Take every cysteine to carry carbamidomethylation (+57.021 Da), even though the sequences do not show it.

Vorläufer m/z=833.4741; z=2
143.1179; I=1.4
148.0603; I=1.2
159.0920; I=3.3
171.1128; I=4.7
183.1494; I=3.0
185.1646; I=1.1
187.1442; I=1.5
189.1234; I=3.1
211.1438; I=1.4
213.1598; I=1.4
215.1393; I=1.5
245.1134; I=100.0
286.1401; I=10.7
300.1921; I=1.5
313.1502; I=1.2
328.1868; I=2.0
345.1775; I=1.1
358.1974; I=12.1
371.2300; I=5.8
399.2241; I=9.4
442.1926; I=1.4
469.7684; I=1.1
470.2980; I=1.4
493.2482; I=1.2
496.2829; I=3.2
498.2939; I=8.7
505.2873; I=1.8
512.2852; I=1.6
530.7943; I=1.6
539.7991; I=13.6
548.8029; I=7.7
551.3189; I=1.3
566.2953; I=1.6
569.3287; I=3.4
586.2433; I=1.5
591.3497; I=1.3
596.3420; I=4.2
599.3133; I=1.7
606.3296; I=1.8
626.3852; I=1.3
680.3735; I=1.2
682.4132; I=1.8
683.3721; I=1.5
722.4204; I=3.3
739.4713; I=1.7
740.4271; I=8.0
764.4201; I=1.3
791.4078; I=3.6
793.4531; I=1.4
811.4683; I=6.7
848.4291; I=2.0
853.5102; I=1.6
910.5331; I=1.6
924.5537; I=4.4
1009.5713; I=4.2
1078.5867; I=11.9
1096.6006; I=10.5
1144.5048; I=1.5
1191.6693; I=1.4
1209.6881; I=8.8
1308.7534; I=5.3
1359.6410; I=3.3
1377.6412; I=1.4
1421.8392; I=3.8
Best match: VADLVKNPTASLVLPE
Confidence in the match: almost certain, 99%
Competing matches: -
PTMs: none; Calculated monoisotopic mass: 1664.9349 Da; Error: -0.7 ppm; Intensity explained: 81%; Cleavages seen: 13 of 15; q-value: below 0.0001; From protein: Protein CREG2 (Creg2, Q8BGC9); Location: 180-195; Species: Mus musculus
Fragment ions: 148.0603 y1 | 245.1134 y2 | 358.1974 y3 | 171.1128 b2 | 286.1401 b3 | 399.2241 b4 | 498.2939 b5 | 626.3852 b6 | 740.4271 b7 | 469.7684 b9(2+) | 1009.5713 b10 | 505.2873 b10(2+) | 1096.6006 b11 | 548.8029 b11(2+) | 1209.6881 b12 | 1308.7534 b13 | 1421.8392 b14 | 722.4204 b7-H2O | 496.2829 b10-H2O(2+) | 1078.5867 b11-H2O | 539.7991 b11-H2O(2+) | 1191.6693 b12-H2O | 596.3420 b12-H2O(2+) | 143.1179 a2 | 371.2300 a4 | 470.2980 a5 | 183.1494 int. LP-CO | 185.1646 int. LV-CO | 211.1438 int. LP | 213.1598 int. LV | 300.1921 int. SLV | 313.1502 int. NPT | 328.1868 int. DLV | 569.3287 int. PTASLV

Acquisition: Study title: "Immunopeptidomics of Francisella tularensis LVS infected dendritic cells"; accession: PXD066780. The samples were not digested with a protease. MS/MS acquired on Q Exactive.